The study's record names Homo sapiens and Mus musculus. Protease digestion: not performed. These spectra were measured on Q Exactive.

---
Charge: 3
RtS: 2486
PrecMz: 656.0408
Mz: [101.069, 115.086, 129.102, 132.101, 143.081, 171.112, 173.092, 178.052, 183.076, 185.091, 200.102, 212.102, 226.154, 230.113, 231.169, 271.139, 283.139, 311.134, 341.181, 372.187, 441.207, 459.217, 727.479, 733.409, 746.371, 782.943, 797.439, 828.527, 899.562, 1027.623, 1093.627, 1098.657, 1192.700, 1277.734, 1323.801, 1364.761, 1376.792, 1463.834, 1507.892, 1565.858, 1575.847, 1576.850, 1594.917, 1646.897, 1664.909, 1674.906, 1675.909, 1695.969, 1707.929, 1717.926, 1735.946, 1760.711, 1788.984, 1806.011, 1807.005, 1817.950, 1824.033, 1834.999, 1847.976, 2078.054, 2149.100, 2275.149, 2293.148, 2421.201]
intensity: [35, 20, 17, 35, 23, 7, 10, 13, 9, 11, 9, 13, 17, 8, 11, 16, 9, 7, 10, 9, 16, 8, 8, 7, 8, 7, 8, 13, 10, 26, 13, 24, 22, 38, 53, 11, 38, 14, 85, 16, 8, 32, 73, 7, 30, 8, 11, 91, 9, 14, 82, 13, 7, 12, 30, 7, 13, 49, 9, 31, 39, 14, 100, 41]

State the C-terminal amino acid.
L/I = leucine or isoleucine.

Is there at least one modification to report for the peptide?
No.

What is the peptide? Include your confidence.
AAQTSPSPKAGAATGRIVAVI, confident, 99%

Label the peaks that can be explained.
- 132.101: y1
- 231.169: y2
- 727.479: y7
- 828.527: y8
- 899.562: y9
- 1027.623: y11
- 1098.657: y12
- 1323.801: y14
- 1507.892: y16
- 1594.917: y17
- 1695.969: y18
- 1824.033: y19
- 143.081: b2
- 271.139: b3
- 372.187: b4
- 459.217: b5
- 1664.909: b18
- 1735.946: b19
- 1834.999: b20
- 1806.011: y19-H2O
- 1807.005: y19-NH3
- 441.207: b5-H2O
- 1646.897: b18-H2O
- 1717.926: b19-H2O
- 115.086: a2
- 171.112: int(VA)
- 173.092: int(AT)
- 185.091: int(SP)
- 200.102: int(AQ)
- 212.102: int(QT-H2O)
- 226.154: int(PK)
- 230.113: int(QT)
- 101.069: imm Q

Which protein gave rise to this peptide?
ATP synthase F(1) complex subunit beta, mitochondrial (ATP5F1B, P06576, Homo sapiens), residues 47 to 67.

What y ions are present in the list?
y1, y2, y7, y8, y9, y11, y12, y14, y16, y17, y18 and y19.

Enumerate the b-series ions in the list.
b2, b3, b4, b5, b18, b19 and b20.

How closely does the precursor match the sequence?
Theoretical m/z 656.0409; mass error -0.1 ppm.